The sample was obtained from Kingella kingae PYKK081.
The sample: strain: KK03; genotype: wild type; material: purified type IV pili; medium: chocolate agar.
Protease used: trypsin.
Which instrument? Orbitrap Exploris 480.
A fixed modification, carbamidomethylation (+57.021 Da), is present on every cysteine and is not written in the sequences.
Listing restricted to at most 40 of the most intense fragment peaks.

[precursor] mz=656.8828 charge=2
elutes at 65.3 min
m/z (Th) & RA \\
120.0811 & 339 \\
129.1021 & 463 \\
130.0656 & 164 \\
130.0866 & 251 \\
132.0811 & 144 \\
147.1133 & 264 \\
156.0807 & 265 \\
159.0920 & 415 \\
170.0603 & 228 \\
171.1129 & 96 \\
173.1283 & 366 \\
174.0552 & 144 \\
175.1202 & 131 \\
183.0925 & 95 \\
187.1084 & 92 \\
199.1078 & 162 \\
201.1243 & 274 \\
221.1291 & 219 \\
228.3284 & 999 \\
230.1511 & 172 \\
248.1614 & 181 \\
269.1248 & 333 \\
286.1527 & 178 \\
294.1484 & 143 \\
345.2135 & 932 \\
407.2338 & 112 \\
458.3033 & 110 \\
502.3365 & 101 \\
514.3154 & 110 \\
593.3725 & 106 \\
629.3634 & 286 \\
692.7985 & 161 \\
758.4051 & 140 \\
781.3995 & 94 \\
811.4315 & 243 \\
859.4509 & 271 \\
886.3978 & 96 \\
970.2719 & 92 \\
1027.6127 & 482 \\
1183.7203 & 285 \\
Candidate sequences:
1. ERPIISDLTIR (probable)
Modified residues: none | Formula: C57H101N17O18 | Calculated mass: 1311.7510 Da | Mass error: -0.0 ppm | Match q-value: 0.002 | Source protein: Outer membrane protein assembly factor BamA (bamA, A0AAX2J2Y1) | Protein's organism: Kingella kingae | Precursor neutral mass: 1311.751 Da
Matched peaks: 175.1202 is y1, 502.3365 is y4, 1027.6127 is y9, 514.3154 is y9^2, 1183.7203 is y10, 286.1527 is b2, 811.4315 is b7, 269.1248 is b2-17